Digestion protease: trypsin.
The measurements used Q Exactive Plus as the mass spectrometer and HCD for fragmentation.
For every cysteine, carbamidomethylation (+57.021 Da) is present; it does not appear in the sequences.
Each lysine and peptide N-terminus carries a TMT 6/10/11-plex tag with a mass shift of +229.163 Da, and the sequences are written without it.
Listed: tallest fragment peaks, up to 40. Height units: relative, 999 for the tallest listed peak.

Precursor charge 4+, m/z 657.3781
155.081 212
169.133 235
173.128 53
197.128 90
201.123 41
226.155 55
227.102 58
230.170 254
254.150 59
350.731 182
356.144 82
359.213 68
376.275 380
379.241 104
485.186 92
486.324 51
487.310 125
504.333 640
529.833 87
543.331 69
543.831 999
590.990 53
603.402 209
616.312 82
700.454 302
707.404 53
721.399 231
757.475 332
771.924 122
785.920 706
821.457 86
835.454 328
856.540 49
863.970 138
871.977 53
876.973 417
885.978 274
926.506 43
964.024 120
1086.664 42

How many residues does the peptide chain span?
Residue count: 18.

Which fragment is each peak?
155.081 is internal GP; 169.133 is internal PV-CO; 173.128 is internal VT-CO; 197.128 is internal PV; 201.123 is internal VT; 227.102 is internal PE; 230.170 is whole tag; 254.150 is internal VGP; 350.731 is y(4)(2+); 356.144 is internal PEE; 359.213 is b(1); 376.275 is y(1); 379.241 is y(5)(2+); 485.186 is internal PEEE; 486.324 is y(2)-H2O; 487.310 is y(2)-NH3; 504.333 is y(2); 543.831 is b(6)(2+); 603.402 is y(3); 616.312 is b(4); 700.454 is y(4); 721.399 is b(9)(2+); 757.475 is y(5); 785.920 is b(10)(2+); 835.454 is b(11)(2+); 856.540 is y(6); 876.973 is b(12)-H2O(2+); 885.978 is b(12)(2+); 926.506 is b(13)-H2O(2+); 964.024 is b(14)(2+); 1086.664 is b(6)

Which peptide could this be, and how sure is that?
1. EAGELKPEEEVTVGPVQK (confidence 0.99)

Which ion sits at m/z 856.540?
The annotation at m/z 856.540 is y(6), which stands for the last 6 residues (VGPVQK), charge 1+.